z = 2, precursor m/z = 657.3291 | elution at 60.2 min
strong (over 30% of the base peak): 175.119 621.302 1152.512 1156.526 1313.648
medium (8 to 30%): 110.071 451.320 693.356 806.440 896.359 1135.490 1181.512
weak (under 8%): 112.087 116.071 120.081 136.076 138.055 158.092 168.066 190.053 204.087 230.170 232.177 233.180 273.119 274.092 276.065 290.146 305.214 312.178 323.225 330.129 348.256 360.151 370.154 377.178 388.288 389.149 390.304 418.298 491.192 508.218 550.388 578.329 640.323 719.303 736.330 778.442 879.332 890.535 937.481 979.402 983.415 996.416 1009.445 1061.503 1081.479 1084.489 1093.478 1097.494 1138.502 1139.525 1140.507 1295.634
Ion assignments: 112.087 (immonium R-NH3), 158.092 (y1-NH3), 175.119 (y1), 273.119 (y2-NH3), 290.146 (y2), 305.214 (intact tag), 360.151 (y3-NH3), 377.178 (y3), 389.149 (internal C(cam)DL), 390.304 (a1), 418.298 (b1), 491.192 (y4-NH3), 508.218 (y4), 578.329 (b2), 621.302 (y5), 693.356 (b3), 719.303 (y6-NH3), 736.330 (y6), 778.442 (a4), 806.440 (b4), 879.332 (y7-NH3), 896.359 (y7), 937.481 (b5), 1313.648 (precursor)
Best candidate: (tmtpro)-IC(cam)DLMSDR
Certainty: confident
Mods: a TMTpro tag on the N-terminus and carbamidomethylation on C2 | Elemental formula: C47[13C]7H93N13[15N]2O18S2 | Precursor mass error: -0.3 ppm | Backbone bonds with an ion: 7 of 7 | Measured neutral mass: 1312.644 Da | Residues the ladder does not order: none

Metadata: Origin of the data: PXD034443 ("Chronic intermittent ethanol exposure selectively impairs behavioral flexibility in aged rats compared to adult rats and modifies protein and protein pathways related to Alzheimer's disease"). The sample analysed here came from Rattus norvegicus. Recorded for this sample: material: hippocampus; time: aged (70 weeks old at start); tmt mix: ethanol gavage and water gavage rats; fraction: 1. The protease here was trypsin. MS instrument: Q Exactive HF.